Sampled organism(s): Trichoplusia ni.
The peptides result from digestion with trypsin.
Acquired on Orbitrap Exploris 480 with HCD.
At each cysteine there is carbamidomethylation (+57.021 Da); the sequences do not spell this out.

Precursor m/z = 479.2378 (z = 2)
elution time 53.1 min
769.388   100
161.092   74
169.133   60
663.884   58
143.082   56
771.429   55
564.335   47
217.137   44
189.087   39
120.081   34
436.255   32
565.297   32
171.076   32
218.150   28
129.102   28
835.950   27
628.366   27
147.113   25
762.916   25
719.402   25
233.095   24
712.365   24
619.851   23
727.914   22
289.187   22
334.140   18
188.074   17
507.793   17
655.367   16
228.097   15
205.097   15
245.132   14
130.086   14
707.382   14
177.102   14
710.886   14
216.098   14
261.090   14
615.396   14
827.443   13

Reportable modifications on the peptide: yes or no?
The answer is no.

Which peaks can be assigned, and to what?
147.113 [y1 +K]; 218.150 [y2 +A]; 289.187 [y3 +A]; 436.255 [y4 +F]; 565.297 [y5 +E]; 712.365 [y6 +F]; 769.388 [y7 +G]; 189.087 [b2 +ST]; 129.102 [y1-H2O]; 130.086 [y1-NH3]; 171.076 [b2-H2O]; 228.097 [b3-H2O]; 161.092 [a2]; 334.140 [int. GFE]; 120.081 [immonium F]

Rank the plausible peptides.
STGFEFAAK (0.99)

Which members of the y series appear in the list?
y1, y2, y3, y4, y5, y6 and y7.